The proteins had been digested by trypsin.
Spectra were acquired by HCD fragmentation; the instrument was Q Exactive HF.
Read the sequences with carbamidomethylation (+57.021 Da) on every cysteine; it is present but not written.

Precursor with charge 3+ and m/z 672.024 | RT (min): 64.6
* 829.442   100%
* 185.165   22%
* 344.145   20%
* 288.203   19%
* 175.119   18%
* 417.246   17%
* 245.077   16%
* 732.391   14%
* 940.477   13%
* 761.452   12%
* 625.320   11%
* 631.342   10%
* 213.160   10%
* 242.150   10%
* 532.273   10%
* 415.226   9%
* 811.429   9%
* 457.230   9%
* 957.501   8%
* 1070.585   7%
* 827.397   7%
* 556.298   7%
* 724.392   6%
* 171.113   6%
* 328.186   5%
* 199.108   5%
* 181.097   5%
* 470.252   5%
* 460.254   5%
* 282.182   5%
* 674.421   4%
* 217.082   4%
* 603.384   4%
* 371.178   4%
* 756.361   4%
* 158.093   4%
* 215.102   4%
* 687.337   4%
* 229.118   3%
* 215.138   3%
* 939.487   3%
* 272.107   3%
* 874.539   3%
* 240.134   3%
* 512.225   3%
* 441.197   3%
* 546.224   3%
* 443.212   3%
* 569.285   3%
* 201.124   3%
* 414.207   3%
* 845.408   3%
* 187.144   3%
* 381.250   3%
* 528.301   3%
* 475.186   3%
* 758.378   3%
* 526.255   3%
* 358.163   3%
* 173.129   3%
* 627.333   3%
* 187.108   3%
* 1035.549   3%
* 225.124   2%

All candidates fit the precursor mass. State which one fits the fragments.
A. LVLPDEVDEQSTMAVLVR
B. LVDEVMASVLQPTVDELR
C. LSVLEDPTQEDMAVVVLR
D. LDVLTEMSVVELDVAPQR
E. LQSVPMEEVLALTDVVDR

Candidate B.

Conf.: confident
Explained peaks:
829.442  y7
185.165  a2
344.145  internal VDE
288.203  y2
175.119  y1
417.246  y3
245.077  internal DE
732.391  y6
940.477  y8-NH3
631.342  y5
213.160  b2
242.150  internal LQ
532.273  y4
415.226  y7^2+
811.429  y7-H2O
457.230  b4
957.501  y8
1070.585  y9
827.397  b8-H2O
556.298  b5
171.113  internal PT-CO
328.186  b3
199.108  internal PT
181.097  internal PT-H2O
470.252  y8-H2O^2+
217.082  internal DE-CO
158.093  y1-NH3
215.102  internal VD
687.337  b6
229.118  internal EV
939.487  y8-H2O
443.212  internal VDEV
201.124  internal TV
845.408  b8
528.301  a5
475.186  internal DEVM
758.378  b7
358.163  internal DEL
173.129  internal TV-CO
187.108  internal SV